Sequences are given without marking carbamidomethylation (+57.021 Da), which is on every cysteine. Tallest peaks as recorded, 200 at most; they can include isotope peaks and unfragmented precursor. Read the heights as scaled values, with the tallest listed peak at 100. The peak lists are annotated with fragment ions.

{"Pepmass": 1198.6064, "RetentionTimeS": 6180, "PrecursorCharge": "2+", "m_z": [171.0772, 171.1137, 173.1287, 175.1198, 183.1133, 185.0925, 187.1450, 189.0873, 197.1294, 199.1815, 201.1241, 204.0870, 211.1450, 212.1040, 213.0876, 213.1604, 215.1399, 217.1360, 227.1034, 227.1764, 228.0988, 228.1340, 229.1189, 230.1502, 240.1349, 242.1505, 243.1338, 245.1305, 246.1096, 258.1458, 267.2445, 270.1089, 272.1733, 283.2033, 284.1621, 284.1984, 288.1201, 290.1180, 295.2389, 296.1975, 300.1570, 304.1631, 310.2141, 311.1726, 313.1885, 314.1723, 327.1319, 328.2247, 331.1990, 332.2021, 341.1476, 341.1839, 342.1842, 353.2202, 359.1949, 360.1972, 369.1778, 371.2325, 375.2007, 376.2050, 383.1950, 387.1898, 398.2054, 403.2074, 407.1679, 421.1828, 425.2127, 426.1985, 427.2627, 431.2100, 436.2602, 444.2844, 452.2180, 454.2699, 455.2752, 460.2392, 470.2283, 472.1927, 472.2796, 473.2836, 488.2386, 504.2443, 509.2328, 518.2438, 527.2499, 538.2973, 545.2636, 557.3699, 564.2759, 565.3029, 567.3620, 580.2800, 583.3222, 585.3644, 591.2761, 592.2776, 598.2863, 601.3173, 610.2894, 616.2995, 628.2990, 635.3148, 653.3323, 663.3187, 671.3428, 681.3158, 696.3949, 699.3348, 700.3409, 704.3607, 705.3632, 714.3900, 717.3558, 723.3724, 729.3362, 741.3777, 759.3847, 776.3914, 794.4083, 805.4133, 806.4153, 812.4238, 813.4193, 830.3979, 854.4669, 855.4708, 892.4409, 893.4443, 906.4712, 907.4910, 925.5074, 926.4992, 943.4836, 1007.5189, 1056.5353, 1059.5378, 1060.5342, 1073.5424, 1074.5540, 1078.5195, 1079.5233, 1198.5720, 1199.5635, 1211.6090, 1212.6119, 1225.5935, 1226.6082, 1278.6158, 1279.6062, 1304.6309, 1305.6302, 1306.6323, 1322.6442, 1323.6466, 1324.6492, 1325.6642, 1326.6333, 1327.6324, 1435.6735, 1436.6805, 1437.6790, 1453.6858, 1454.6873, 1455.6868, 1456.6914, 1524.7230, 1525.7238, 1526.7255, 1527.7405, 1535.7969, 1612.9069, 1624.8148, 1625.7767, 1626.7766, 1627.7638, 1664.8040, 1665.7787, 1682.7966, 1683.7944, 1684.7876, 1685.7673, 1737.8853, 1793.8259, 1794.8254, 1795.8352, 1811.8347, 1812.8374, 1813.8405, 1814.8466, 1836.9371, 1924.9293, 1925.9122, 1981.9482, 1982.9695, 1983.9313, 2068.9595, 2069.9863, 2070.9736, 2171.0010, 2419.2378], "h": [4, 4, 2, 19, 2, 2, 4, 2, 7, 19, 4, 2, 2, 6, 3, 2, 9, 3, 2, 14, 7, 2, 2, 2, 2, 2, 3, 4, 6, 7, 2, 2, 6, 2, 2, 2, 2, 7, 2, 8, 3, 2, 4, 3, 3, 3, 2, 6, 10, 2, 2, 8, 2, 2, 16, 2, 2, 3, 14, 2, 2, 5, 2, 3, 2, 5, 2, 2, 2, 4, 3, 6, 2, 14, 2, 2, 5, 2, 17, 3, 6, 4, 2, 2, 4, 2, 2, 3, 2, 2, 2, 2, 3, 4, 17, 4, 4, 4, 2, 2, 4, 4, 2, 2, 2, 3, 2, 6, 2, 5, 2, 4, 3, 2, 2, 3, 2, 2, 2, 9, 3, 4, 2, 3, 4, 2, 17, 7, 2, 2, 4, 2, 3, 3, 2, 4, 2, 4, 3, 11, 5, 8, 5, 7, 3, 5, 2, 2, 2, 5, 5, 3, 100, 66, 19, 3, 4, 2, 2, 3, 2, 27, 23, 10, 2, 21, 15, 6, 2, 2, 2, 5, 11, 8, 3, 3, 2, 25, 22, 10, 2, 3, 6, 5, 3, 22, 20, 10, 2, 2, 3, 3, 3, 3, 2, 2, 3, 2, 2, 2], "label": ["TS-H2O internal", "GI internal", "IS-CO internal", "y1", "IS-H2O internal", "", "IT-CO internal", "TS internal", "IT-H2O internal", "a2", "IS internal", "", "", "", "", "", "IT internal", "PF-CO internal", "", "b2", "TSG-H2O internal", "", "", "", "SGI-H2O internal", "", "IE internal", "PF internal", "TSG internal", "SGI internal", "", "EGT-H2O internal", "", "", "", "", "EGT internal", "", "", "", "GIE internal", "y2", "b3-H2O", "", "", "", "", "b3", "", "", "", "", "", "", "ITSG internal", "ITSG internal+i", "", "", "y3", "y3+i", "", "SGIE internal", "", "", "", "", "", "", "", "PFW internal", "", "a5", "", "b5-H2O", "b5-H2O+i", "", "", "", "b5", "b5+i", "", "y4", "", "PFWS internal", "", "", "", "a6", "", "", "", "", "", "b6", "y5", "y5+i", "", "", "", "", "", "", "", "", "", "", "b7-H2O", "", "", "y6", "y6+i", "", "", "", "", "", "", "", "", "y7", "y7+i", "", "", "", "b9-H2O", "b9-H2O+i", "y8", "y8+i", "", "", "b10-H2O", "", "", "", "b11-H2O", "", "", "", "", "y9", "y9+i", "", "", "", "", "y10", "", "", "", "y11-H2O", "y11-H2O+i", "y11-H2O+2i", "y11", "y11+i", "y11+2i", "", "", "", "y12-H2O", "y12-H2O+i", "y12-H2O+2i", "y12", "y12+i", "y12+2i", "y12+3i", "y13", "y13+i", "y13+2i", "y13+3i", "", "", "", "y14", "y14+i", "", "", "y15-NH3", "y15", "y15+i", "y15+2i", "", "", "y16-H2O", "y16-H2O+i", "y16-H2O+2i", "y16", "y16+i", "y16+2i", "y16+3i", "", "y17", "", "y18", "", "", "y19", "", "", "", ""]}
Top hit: IITSGIEGTAMPFWSTISEAER
Conf.: 90%
Mods: none | Monoisotopic mass: 2395.1730 Da | Precursor error: +10.5 ppm | Share of listed intensity explained: 71% | Cleavages seen: 20 of 21 | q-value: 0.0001

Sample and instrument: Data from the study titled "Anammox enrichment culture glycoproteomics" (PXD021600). The study covers Candidatus Kuenenia stuttgartensis and Candidatus Brocadia sapporoensis. Sample conditions: material: enrichment culture biomass. Protein cleavage by trypsin. Mass spectrometer: Q Exactive. Fragmentation method: HCD.